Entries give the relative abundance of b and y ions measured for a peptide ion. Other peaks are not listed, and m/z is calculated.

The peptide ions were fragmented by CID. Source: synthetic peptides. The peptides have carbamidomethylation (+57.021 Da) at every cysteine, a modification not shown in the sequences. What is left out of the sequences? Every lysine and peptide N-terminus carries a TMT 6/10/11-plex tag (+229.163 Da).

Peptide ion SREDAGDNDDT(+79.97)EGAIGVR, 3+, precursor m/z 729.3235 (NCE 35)
274.187 [0.01] <y2>
301.677 [0.03] <b3²⁺>
317.202 [0.01] <b1>
331.209 [0.06] <y3>
359.190 [0.47] <b4²⁺>
394.709 [0.04] <b5²⁺>
423.219 [0.04] <b6²⁺>
441.708 [0.02] <y8²⁺>
444.293 [0.12] <y4>
473.303 [0.04] <b2>
480.733 [1.00] <b7²⁺>
499.221 [0.01] <y9²⁺>
515.330 [0.05] <y5>
537.754 [0.13] <b8²⁺>
556.735 [0.11] <y10²⁺>
572.352 [0.25] <y6>
595.268 [0.83] <b9²⁺>
602.346 [0.03] <b3>
613.756 [0.07] <y11²⁺>
652.781 [0.76] <b10²⁺>
671.270 [0.12] <y12²⁺>
699.780 [0.09] <y13²⁺>
701.394 [0.52] <y7>
717.373 [0.25] <b4>
743.288 [0.01] <b11²⁺>
788.410 [0.02] <b5>
807.810 [0.03] <b12²⁺>
836.320 [0.07] <b13²⁺>
845.431 [0.02] <b6>
857.334 [0.06] <y16²⁺>
871.839 [0.12] <b14²⁺>
882.408 [0.12] <y8>
928.381 [0.14] <b15²⁺>
935.384 [0.02] <y17²⁺>
956.892 [0.10] <b16²⁺>
960.458 [0.04] <b7>
997.435 [0.12] <y9>
1006.426 [0.17] <b17²⁺>
1112.462 [0.06] <y10>
1189.528 [0.02] <b9>
1226.505 [0.16] <y11>
1304.555 [0.02] <b10>
1398.553 [0.01] <y13>
1469.590 [0.08] <y14>

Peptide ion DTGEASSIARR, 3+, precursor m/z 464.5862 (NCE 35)
175.119 [0.20] <y1>
201.632 [0.01] <y3²⁺>
258.174 [0.06] <y4²⁺>
301.690 [0.09] <y5²⁺>
331.220 [0.04] <y2>
345.197 [0.19] <b1>
380.725 [1.00] <y7²⁺>
402.257 [0.16] <y3>
445.246 [0.12] <y8²⁺>
446.245 [0.31] <b2>
473.757 [0.04] <y9²⁺>
503.266 [0.11] <b3>
515.341 [0.15] <y4>
524.281 [0.45] <y10²⁺>
602.373 [0.05] <y5>
609.320 [0.62] <b10²⁺>
632.309 [0.57] <b4>
689.405 [0.02] <y6>
703.346 [0.14] <b5>
790.378 [0.04] <b6>
877.410 [0.05] <b7>

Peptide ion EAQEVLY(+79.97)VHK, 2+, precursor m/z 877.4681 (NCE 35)
359.213 [0.24] <b1>
376.276 [1.00] <y1>
430.250 [0.29] <b2>
484.762 [0.06] <y5²⁺>
513.335 [0.64] <y2>
534.296 [0.05] <y6²⁺>
558.308 [0.31] <b3>
598.818 [0.06] <y7²⁺>
612.403 [0.34] <y3>
687.351 [0.68] <b4>
689.834 [0.16] <b9²⁺>
698.365 [0.09] <y9²⁺>
786.419 [0.70] <b5>
855.433 [0.96] <y4>
899.504 [0.39] <b6>
968.517 [0.45] <y5>
1067.585 [0.43] <y6>
1142.533 [0.26] <b7>
1196.628 [0.06] <y7>
1241.602 [0.38] <b8>
1324.686 [0.02] <y8>
1378.661 [0.43] <b9>
1395.724 [0.21] <y9>

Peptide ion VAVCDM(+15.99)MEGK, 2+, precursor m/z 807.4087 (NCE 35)
329.239 [0.12] <b1>
376.276 [0.06] <y1>
400.276 [0.12] <b2>
433.297 [0.21] <y2>
499.344 [0.13] <b3>
558.240 [0.01] <y7²⁺>
562.340 [0.06] <y3>
659.375 [0.12] <b4>
693.380 [0.05] <y4>
774.402 [1.00] <b5>
840.416 [0.23] <y5>
921.437 [0.02] <b6>
955.443 [0.10] <y6>
1052.478 [0.05] <b7>
1115.473 [0.14] <y7>
1181.520 [0.14] <b8>
1214.542 [0.08] <y8>
1238.542 [0.03] <b9>
1285.579 [0.18] <y9>

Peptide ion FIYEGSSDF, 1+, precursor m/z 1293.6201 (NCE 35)
377.239 [0.07] <b1>
490.323 [0.22] <b2>
653.386 [0.22] <b3>
782.429 [0.44] <b4>
804.305 [0.02] <y7>
839.450 [0.14] <b5>
917.389 [0.01] <y8>
926.482 [0.21] <b6>
1013.514 [0.13] <b7>
1128.541 [1.00] <b8>

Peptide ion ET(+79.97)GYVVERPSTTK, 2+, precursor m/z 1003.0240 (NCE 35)
359.213 [0.20] <b1>
376.276 [0.23] <y1>
459.782 [0.06] <y6²⁺>
477.323 [0.06] <y2>
540.227 [0.18] <b2>
573.838 [0.03] <y8²⁺>
578.371 [0.05] <y3>
597.248 [0.03] <b3>
623.372 [0.04] <y9²⁺>
665.403 [0.07] <y4>
670.826 [0.06] <b9²⁺>
704.904 [0.02] <y10²⁺>
714.342 [0.05] <b10²⁺>
733.414 [0.63] <y11²⁺>
760.312 [0.25] <b4>
762.456 [0.47] <y5>
815.390 [0.17] <b12²⁺>
823.921 [0.19] <y12²⁺>
859.380 [0.16] <b5>
918.557 [0.58] <y6>
958.448 [0.31] <b6>
1047.600 [0.19] <y7>
1087.491 [0.26] <b7>
1146.668 [0.43] <y8>
1243.592 [0.18] <b8>
1245.736 [0.25] <y9>
1408.800 [0.08] <y10>
1465.821 [1.00] <y11>
1629.772 [0.06] <b12>
1646.835 [0.05] <y12>

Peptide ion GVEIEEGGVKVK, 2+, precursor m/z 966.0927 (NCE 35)
287.192 [0.06] <b1>
376.276 [0.37] <y1>
386.260 [0.16] <b2>
475.344 [0.36] <y2>
515.303 [0.86] <b3>
523.360 [0.45] <y6²⁺>
587.882 [0.23] <y7²⁺>
628.387 [0.40] <b4>
708.945 [0.33] <y9²⁺>
728.924 [0.62] <b10²⁺>
757.429 [0.82] <b5>
773.466 [0.02] <y10²⁺>
778.458 [0.49] <b11²⁺>
823.000 [0.05] <y11²⁺>
832.602 [0.66] <y3>
886.472 [1.00] <b6>
931.670 [0.20] <y4>
943.493 [0.34] <b7>
988.692 [0.19] <y5>
1000.515 [0.25] <b8>
1045.713 [0.88] <y6>
1099.583 [0.31] <b9>
1174.756 [0.57] <y7>
1303.799 [0.46] <y8>
1416.883 [0.28] <y9>
1456.841 [0.33] <b10>
1545.925 [0.24] <y10>
1555.910 [0.82] <b11>